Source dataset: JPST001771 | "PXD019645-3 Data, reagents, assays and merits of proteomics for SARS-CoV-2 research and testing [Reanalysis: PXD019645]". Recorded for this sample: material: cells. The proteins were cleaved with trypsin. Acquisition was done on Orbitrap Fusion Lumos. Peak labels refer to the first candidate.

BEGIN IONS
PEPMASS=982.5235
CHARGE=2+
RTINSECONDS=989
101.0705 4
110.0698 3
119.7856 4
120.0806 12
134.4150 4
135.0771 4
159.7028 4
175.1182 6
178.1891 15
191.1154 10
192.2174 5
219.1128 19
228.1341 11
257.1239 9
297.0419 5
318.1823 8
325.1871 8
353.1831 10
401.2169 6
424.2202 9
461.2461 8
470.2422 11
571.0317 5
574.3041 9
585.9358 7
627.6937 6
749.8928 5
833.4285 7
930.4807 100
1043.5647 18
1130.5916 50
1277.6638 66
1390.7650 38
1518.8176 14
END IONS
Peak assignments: y1 (175.1182) | y4 (461.2461) | y7 (833.4285) | y8 (930.4807) | y9 (1043.5647) | y10 (1130.5916) | y11 (1277.6638) | y12 (1390.7650) | y13 (1518.8176) | b2 (219.1128) | b3 (318.1823) | b5 (574.3041) | a2 (191.1154) | internal-VQ (228.1341) | internal-QQ (257.1239) | internal-LPC[Carbamidomethyl]V (470.2422) | imm Q (101.0705) | imm F (120.0806)
Best hit: AFVQQLFSLPC[Carbamidomethyl]VISQAR
Certainty: confident
Modifications: carbamidomethylation on C11
Chemical formula: C89H142N24O24S
Theoretical neutral mass: 1963.0350 Da
Residues the ladder does not order: A1-F2, C11-I13, S14-A16